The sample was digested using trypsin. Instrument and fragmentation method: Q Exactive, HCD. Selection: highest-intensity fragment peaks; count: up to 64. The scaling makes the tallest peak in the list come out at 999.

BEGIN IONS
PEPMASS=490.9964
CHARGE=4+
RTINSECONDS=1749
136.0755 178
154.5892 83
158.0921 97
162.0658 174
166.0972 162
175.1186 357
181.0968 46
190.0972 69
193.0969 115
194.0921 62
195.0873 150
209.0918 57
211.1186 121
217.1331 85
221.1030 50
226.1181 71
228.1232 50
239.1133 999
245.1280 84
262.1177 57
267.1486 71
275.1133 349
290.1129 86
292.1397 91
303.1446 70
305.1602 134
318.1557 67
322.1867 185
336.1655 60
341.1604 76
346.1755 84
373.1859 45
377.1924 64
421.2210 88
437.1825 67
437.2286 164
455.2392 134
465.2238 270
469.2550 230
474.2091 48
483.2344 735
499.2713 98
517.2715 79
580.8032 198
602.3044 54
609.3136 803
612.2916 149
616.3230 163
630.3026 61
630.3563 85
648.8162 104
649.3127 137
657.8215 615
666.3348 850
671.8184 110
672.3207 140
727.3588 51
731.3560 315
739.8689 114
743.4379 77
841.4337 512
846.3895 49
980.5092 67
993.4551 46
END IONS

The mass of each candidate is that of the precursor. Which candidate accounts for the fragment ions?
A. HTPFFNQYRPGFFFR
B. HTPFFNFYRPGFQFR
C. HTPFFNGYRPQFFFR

Answer C: HTPFFNGYRPQFFFR. In terms of matched b and y ions, the counts are 11 for A, 9 for B and 15 for C.

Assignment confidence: 99%
Ions assigned: 136.0755 Y immonium, 158.0921 y1-NH3, 175.1186 y1, 211.1186 a2, 217.1331 internal PF-CO, 221.1030 b2-H2O, 226.1181 internal PQ, 239.1133 b2, 245.1280 internal PF, 262.1177 internal FN, 305.1602 y2-NH3, 318.1557 b3-H2O, 322.1867 y2, 336.1655 b3, 346.1755 internal TPF, 373.1859 internal PQF, 377.1924 internal GYR, 421.2210 y6(2+), 455.2392 a4, 465.2238 b4-H2O, 469.2550 y3, 474.2091 b8-NH3(2+), 483.2344 b4, 499.2713 y7(2+), 580.8032 y8(2+), 602.3044 a5, 609.3136 y9(2+), 612.2916 b5-H2O, 616.3230 y4, 630.3026 b5, 657.8215 y10-NH3(2+), 666.3348 y10(2+), 727.3588 y5-NH3, 731.3560 y11-NH3(2+), 739.8689 y11(2+), 841.4337 y6, 980.5092 y7-NH3